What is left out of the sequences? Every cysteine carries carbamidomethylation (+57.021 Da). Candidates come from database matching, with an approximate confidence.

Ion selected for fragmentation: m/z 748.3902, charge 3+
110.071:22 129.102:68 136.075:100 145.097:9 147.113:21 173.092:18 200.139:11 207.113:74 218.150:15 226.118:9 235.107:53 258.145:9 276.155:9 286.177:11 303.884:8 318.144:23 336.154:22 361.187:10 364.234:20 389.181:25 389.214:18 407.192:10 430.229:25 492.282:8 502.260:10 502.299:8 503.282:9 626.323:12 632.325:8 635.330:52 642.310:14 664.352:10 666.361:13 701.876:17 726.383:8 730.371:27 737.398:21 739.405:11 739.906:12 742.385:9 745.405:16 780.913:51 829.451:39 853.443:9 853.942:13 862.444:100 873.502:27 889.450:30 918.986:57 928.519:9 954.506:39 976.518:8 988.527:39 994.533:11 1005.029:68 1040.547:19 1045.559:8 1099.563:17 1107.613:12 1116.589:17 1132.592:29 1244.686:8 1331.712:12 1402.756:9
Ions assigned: y1 (147.113); y2 (276.155); y4 (503.282); y5 (632.325); y6 (745.405); y7 (873.502); y8 (988.527); y9 (1116.589); y10 (1244.686); y11 (1331.712); y11²⁺ (666.361); y12 (1402.756); y12²⁺ (701.876); y13²⁺ (737.398); y14²⁺ (780.913); y15²⁺ (862.444); y16²⁺ (918.986); y17²⁺ (954.506); y18²⁺ (1005.029); y19²⁺ (1040.547); b2 (235.107); b3 (336.154); b4 (407.192); y1-H2O (129.102); y2-H2O (258.145); y9-NH3 (1099.563); y15-H2O²⁺ (853.443); b3-H2O (318.144); b4-H2O (389.181); b5-H2O (502.260); a2 (207.113); precursor-H2O³⁺ (742.385); internal AT-CO (145.097); internal AT (173.092); internal TAL (286.177); Imm-Y (136.075); y15-H2O²⁺ 13C (853.942)
Match: YATALYSAASKQN(deam)KLEQVEK
Estimated probability: 98%
Also possible: -
Formula: C99H159N25O34 | Calculated mass: 2242.1481 Da | Precursor error: +0.3 ppm | Matched intensity: 70% | Protein: ATP synthase peripheral stalk subunit OSCP, mitochondrial (ATP5PO, P48047) | Protein positions: 41-60 | Protein's organism: Homo sapiens | Residues the ladder does not order: Q17-V18

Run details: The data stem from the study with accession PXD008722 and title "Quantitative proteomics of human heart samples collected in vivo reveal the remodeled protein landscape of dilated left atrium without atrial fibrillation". The sample under study is from Homo sapiens. Sample conditions: material: right atrium biopsy; clinical group: mitral valve regurgitation; fraction: 4. Enzymatic digestion was performed using trypsin. Acquisition: HCD on Q Exactive.